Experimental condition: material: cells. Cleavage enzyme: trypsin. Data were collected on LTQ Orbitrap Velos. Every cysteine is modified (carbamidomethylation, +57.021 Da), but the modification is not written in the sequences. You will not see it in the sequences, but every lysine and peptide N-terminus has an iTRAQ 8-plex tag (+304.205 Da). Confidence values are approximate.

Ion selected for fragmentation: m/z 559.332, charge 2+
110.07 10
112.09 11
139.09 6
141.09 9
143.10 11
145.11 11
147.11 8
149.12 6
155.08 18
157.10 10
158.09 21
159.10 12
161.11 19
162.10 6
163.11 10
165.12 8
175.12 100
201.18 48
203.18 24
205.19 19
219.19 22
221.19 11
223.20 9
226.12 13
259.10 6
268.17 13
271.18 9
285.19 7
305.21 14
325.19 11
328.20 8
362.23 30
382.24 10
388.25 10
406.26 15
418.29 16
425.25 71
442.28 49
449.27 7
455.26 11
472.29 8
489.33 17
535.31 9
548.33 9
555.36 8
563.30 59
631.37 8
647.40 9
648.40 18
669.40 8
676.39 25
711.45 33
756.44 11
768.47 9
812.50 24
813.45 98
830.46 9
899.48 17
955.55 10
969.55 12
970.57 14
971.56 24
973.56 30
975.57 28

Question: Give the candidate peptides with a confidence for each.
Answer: {"GSNLPGLR": "99%"}

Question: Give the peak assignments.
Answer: imm. R-17 = 112.09, internal PG = 155.08, y1-17 = 158.09, y1 = 175.12, internal LPG = 268.17, y2-17 = 271.18, cleaved tag = 305.21, internal NLP = 325.19, y3-17 = 328.20, b1 = 362.23, y4-17 = 425.25, y4 = 442.28, b2 = 449.27, a3 = 535.31, y5 = 555.36, b3 = 563.30, a4 = 648.40, y6 = 669.40, b4 = 676.39, y7 = 756.44, b6 = 830.46

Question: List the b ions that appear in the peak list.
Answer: b1, b2, b3, b4 and b6.

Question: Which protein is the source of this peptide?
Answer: Plastid lipid-associated protein/fibrillin conserved domain-containing protein (PHATRDRAFT_49943, B7GCE0), residues 332 to 339.

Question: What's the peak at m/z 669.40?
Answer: m/z 669.40, ion y6, the last 6 residues (NLPGLR), charge 1+.